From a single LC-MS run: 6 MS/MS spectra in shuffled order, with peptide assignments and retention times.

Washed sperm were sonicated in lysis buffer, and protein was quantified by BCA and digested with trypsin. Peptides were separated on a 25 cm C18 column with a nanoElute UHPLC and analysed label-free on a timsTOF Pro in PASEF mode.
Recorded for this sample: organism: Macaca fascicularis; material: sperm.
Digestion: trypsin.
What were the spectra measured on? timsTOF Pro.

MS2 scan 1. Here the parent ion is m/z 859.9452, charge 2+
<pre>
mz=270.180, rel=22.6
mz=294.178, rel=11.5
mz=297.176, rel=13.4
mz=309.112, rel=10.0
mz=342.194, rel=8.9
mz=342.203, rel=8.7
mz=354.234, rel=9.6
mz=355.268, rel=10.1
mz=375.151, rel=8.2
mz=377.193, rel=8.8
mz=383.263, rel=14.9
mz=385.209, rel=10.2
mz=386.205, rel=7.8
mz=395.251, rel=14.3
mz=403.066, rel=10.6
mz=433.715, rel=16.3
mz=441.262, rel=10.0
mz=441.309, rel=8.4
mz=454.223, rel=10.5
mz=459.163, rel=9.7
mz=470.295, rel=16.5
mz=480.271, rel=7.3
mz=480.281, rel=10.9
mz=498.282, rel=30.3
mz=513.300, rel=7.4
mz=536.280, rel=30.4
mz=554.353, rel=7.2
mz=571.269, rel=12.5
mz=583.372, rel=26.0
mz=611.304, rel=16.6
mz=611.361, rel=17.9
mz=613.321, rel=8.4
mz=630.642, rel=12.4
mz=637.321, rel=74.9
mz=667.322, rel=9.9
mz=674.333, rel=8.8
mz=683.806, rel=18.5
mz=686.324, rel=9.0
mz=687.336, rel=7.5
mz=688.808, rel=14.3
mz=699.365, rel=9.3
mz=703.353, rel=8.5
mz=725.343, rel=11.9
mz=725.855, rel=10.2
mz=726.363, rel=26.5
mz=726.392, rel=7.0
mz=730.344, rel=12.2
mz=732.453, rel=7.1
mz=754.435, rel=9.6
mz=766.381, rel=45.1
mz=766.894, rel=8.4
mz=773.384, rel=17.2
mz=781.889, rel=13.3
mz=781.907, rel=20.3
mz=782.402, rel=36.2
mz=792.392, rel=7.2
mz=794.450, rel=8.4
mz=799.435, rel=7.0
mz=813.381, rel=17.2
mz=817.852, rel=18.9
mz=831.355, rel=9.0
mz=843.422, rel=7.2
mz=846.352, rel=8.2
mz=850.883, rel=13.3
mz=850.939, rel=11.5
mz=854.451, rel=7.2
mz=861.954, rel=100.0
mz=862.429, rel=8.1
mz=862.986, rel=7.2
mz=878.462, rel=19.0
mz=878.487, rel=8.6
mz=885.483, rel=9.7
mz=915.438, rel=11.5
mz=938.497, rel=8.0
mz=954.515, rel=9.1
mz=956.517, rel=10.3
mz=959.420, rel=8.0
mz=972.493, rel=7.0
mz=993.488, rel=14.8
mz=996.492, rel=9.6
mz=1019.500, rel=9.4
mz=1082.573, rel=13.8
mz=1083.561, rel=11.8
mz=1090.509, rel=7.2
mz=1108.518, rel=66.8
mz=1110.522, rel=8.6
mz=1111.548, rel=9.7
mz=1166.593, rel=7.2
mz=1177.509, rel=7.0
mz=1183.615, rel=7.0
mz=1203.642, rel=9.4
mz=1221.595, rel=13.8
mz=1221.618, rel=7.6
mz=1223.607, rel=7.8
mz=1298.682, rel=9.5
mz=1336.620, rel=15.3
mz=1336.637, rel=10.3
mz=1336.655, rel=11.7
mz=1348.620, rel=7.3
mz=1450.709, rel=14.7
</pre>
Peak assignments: 270.180 = b(3)+, 294.178 = y(2)+, 342.203 = int. LLD, 355.268 = a(4)+, 383.263 = b(4)+, 470.295 = a(5)+, 480.281 = b(5)-H2O+, 498.282 = b(5)+, 536.280 = y(4)+, 611.304 = y(10)++, 611.361 = b(6)+, 637.321 = y(5)+, 726.392 = b(7)+, 773.384 = y(13)-NH3++, 781.907 = y(13)++, 782.402 = y(13)++ 13C, 850.939 = prec-H2O++, 878.462 = y(7)+, 954.515 = b(9)+, 993.488 = y(8)+, 1082.573 = b(10)+, 1090.509 = y(9)-H2O+, 1108.518 = y(9)+, 1166.593 = b(11)-NH3+, 1183.615 = b(11)+, 1221.618 = y(10)+, 1336.637 = y(11)+
Assignment: GVLLDIDDLQTNQFK
Chance of being right: 99%
Alternative assignments: none
Retention time: 61.9 min

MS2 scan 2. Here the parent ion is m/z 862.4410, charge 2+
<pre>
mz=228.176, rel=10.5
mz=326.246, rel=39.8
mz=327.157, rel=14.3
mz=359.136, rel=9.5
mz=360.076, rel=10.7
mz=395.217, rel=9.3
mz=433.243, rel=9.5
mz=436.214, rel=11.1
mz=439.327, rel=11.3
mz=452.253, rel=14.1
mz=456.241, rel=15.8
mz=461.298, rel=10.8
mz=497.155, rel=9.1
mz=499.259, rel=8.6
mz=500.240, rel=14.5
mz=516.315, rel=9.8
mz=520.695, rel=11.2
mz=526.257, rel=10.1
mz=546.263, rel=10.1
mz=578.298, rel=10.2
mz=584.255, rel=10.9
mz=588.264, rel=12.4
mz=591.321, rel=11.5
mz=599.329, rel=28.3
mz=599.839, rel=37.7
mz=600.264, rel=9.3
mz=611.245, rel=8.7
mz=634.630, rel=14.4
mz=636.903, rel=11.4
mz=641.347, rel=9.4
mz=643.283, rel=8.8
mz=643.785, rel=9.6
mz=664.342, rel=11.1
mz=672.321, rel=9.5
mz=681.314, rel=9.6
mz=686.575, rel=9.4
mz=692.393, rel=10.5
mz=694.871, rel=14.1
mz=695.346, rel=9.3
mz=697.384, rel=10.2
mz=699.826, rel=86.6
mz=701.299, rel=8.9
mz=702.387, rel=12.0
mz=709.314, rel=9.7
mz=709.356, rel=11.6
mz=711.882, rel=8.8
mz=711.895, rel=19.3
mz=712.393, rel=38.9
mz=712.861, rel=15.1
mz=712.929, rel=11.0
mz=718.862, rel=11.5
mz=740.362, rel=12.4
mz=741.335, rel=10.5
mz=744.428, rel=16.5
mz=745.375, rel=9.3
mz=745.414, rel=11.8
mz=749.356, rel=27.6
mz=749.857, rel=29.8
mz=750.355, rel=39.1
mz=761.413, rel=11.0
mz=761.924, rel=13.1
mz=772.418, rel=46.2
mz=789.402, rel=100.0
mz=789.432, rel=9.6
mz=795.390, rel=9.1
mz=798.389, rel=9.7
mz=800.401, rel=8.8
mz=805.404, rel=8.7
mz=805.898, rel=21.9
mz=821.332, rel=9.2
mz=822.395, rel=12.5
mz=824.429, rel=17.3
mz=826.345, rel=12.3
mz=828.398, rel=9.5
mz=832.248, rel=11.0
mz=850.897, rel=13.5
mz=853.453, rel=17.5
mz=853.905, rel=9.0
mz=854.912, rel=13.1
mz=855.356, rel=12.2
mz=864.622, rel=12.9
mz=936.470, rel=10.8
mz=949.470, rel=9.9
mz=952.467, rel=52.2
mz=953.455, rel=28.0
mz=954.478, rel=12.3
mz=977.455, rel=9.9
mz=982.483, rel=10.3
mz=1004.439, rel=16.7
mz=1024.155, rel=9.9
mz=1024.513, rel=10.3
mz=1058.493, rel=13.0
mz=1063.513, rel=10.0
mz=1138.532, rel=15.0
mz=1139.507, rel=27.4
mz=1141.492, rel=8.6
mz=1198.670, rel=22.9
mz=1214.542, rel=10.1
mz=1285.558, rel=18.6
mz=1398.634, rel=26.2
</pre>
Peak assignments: 326.246 = b(3)+, 439.327 = b(4)+, 516.315 = y(4)+, 643.283 = y(11)++, 643.785 = y(11)++ 13C, 699.826 = y(12)++, 740.362 = y(13)-H2O++, 744.428 = a(7)+, 749.356 = y(13)++, 749.857 = y(13)++ 13C, 750.355 = y(13)++ 13C2, 772.418 = b(7)+, 789.402 = y(7)+, 805.898 = y(14)++, 853.453 = prec-H2O++, 952.467 = y(8)+, 1138.532 = y(10)+, 1285.558 = y(11)+, 1398.634 = y(12)+
Assignment: IIVLM[Oxidation]DAYGSELVER
Chance of being right: 99%
Alternative assignments: none
Retention time: 52.1 min

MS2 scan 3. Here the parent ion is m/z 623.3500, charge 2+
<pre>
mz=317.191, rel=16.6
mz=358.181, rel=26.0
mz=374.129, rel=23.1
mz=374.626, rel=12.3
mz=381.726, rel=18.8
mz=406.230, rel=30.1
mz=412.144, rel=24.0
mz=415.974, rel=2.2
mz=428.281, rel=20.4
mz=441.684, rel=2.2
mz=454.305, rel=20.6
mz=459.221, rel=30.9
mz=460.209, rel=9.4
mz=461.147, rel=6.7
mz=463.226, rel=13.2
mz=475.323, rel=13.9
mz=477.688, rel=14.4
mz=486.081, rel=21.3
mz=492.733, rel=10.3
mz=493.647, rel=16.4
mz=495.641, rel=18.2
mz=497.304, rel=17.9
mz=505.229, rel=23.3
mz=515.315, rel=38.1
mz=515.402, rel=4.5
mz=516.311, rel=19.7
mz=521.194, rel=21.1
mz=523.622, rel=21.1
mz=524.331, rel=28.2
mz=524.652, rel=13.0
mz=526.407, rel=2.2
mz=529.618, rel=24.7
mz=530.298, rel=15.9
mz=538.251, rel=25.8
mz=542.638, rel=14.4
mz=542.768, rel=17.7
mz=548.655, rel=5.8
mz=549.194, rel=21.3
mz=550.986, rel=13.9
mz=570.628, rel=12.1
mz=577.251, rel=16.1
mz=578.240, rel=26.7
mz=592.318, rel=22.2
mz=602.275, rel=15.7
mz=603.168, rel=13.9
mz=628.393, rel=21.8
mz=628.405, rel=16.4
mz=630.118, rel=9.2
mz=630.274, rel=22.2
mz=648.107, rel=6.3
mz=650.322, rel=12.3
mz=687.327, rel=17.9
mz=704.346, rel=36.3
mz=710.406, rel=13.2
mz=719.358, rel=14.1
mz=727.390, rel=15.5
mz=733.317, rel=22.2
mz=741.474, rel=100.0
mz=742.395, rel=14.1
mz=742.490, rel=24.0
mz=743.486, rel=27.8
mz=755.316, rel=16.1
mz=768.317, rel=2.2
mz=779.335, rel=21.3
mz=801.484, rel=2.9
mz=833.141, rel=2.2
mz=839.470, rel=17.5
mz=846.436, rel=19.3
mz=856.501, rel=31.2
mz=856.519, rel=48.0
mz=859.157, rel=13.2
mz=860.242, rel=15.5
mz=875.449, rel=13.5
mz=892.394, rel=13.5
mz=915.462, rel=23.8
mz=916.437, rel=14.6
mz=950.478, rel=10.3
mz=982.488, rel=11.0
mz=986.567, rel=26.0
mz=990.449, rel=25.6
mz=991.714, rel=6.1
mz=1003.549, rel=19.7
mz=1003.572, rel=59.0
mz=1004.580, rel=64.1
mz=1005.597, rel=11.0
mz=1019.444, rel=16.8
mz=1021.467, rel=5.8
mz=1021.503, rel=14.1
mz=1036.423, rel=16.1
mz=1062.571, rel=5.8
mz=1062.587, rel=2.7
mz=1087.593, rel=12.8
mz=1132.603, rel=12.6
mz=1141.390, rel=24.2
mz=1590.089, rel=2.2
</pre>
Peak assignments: 428.281 = y(4)+, 497.304 = y(5)-H2O+, 505.229 = b(4)+, 515.315 = y(5)+, 628.405 = y(6)+, 741.474 = y(7)+, 839.470 = y(8)-NH3+, 856.519 = y(8)+, 915.462 = b(8)+, 986.567 = y(9)-NH3+, 1003.572 = y(9)+, 1004.580 = y(9)+ 13C, 1132.603 = y(10)+
Assignment: LEFDLLSPAIK
Chance of being right: 99%
Alternative assignments: none
Retention time: 64.3 min

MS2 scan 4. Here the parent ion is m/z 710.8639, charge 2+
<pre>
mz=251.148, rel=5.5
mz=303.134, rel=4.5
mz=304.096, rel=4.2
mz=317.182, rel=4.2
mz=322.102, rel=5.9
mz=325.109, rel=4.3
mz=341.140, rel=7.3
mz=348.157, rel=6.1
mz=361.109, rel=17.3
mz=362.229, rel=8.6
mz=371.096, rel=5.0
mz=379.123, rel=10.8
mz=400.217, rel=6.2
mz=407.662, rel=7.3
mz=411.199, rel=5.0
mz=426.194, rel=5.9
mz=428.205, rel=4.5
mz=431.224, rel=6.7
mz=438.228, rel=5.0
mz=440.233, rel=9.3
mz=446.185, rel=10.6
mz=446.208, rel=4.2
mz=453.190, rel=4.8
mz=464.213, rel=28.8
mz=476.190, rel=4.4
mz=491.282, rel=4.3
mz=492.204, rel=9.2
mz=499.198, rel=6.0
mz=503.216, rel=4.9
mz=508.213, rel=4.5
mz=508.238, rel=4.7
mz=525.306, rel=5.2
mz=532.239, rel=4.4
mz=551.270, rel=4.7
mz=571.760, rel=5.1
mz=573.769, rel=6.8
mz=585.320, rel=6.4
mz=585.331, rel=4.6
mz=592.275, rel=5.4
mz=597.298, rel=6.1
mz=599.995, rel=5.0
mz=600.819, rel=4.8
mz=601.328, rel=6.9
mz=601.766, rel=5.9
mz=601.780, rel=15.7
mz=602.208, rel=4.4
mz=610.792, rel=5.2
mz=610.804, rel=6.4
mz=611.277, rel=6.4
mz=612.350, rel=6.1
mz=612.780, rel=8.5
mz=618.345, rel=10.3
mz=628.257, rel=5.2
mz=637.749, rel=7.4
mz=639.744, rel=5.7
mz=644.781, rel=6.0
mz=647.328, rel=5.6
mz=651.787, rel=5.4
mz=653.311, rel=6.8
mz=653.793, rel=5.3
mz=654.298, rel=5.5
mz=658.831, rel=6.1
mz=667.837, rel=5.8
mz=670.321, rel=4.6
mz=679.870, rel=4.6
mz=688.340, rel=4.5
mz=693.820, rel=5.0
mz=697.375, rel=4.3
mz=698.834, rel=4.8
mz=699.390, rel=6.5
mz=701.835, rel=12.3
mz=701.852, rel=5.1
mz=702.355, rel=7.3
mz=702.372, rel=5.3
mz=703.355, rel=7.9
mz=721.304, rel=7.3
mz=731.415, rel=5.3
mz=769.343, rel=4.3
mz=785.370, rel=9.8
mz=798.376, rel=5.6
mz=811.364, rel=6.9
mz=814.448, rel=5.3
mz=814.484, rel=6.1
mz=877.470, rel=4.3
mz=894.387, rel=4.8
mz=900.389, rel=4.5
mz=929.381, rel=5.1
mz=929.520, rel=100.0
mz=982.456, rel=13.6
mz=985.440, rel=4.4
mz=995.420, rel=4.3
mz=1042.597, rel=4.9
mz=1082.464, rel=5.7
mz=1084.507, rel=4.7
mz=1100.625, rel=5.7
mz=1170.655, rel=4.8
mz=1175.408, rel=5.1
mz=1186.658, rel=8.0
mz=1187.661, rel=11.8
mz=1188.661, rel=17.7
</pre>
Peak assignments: 304.096 = b(3)-H2O+, 322.102 = b(3)+, 361.109 = b(4)-H2O+, 379.123 = b(4)+, 428.205 = b(5)-CH4SO+, 464.213 = a(5)+, 492.204 = b(5)+, 585.320 = y(11)-NH3++, 618.345 = y(5)+, 658.831 = y(12)-NH3++, 701.852 = prec-H2O++, 702.355 = prec-NH3++, 731.415 = y(6)+, 785.370 = b(8)-H2O+, 814.448 = y(7)-H2O+, 929.520 = y(8)+, 1042.597 = y(9)+, 1186.658 = y(11)+
Assignment: SM[Oxidation]SGLPTLQETLK
Chance of being right: 99%
Alternative assignments: none
Retention time: 37.1 min

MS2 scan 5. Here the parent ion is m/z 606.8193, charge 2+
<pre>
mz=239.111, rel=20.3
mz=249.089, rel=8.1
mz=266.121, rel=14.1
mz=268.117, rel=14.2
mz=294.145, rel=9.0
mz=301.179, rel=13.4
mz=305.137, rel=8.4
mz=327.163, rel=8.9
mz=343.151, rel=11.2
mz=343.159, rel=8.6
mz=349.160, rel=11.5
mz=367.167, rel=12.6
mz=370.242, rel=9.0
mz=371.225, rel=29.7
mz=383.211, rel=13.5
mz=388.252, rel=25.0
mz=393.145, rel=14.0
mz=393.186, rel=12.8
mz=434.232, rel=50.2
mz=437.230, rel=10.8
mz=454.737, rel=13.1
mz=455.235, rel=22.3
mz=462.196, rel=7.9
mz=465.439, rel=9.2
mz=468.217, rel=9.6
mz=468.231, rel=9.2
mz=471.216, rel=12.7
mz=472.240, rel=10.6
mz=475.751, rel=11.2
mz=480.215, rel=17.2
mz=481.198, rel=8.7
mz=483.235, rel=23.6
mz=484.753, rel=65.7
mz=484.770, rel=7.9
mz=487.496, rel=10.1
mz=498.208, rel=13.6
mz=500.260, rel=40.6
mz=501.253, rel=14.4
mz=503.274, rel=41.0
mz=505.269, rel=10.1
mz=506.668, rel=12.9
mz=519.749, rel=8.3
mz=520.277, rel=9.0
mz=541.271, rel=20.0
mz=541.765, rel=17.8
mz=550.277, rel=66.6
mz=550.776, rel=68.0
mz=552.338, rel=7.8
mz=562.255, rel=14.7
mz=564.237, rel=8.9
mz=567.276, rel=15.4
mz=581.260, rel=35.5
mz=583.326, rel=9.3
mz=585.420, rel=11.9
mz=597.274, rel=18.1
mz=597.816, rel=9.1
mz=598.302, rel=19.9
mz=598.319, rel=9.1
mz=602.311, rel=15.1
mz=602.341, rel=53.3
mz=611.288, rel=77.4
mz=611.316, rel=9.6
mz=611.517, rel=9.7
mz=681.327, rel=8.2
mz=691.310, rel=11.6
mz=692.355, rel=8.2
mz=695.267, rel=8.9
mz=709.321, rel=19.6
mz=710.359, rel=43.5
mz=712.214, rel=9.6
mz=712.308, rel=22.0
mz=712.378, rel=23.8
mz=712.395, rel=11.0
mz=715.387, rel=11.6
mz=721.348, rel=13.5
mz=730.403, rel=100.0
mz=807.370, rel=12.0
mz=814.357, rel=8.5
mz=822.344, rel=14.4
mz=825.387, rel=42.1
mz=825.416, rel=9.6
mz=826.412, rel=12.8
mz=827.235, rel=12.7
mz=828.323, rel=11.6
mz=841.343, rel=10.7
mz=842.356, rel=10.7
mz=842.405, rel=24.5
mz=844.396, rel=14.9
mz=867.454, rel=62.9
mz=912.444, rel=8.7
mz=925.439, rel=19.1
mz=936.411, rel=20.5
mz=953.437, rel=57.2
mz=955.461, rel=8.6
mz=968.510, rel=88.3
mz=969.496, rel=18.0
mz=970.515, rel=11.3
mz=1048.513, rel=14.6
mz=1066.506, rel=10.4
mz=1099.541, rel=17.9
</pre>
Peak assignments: 239.111 = int. TH, 266.121 = int. HQ, 343.159 = int. QVD, 349.160 = int. THQ-H2O, 367.167 = int. THQ, 370.242 = y(3)-H2O+, 371.225 = y(3)-NH3+, 388.252 = y(3)+, 434.232 = y(7)++, 468.217 = b(8)-H2O++, 471.216 = int. QVDQ, 475.751 = y(8)-H2O++, 480.215 = int. HQVD, 483.235 = b(4)+, 484.770 = y(8)++, 498.208 = int. MTHQ, 503.274 = y(4)+, 541.271 = y(9)-H2O++, 541.765 = y(9)-NH3++, 550.277 = y(9)++, 550.776 = y(9)++ 13C, 597.816 = prec-H2O++, 598.319 = prec-NH3++, 602.341 = y(5)+, 611.288 = b(5)+, 692.355 = b(6)-H2O+, 710.359 = b(6)+, 712.395 = y(6)-H2O+, 730.403 = y(6)+, 807.370 = b(7)-H2O+, 825.387 = b(7)+, 867.454 = y(7)+, 936.411 = b(8)-NH3+, 953.437 = b(8)+, 968.510 = y(8)+, 1048.513 = b(9)-H2O+, 1066.506 = b(9)+, 1099.541 = y(9)+
Assignment: IMTHQVDQLK
Chance of being right: 99%
Alternative assignments: none
Retention time: 8.4 min

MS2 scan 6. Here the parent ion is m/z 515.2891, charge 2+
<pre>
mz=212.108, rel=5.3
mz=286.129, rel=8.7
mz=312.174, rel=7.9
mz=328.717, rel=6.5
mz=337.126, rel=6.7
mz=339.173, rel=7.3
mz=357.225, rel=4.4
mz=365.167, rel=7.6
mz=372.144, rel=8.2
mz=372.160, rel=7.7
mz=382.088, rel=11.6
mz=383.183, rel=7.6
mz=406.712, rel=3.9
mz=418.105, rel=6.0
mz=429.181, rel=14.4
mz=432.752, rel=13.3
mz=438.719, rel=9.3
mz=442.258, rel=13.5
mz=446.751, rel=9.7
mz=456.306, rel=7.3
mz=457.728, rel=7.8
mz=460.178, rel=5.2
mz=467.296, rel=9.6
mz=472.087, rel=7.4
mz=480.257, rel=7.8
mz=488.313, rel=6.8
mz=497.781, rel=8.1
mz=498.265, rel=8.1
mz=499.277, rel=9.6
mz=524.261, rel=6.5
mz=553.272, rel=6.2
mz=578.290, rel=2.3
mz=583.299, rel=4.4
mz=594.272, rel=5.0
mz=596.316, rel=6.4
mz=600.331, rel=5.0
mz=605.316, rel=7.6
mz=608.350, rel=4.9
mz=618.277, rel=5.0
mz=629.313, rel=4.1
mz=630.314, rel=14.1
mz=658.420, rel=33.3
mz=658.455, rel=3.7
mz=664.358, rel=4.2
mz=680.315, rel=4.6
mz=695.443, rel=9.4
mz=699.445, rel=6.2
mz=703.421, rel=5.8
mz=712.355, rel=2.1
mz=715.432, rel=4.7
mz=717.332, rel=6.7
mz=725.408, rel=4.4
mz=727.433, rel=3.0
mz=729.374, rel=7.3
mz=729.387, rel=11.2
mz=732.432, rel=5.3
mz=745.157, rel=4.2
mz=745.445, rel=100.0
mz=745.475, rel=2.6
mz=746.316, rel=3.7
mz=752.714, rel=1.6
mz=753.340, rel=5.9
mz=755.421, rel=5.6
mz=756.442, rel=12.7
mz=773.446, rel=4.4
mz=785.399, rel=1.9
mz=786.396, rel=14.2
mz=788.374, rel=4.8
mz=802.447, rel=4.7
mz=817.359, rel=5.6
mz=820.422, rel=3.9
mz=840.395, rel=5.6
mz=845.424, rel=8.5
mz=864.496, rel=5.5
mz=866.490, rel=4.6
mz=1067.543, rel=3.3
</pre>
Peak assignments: 357.225 = y(3)-H2O+, 372.160 = b(3)+, 429.181 = b(4)+, 432.752 = y(8)-H2O++, 488.313 = y(4)+, 524.261 = b(5)-H2O+, 658.420 = y(6)+, 727.433 = y(7)-H2O+, 745.445 = y(7)+, 864.496 = y(8)-H2O+
Assignment: FHSGLLLSR
Chance of being right: 90%
Alternative assignments: none
Retention time: 20.9 min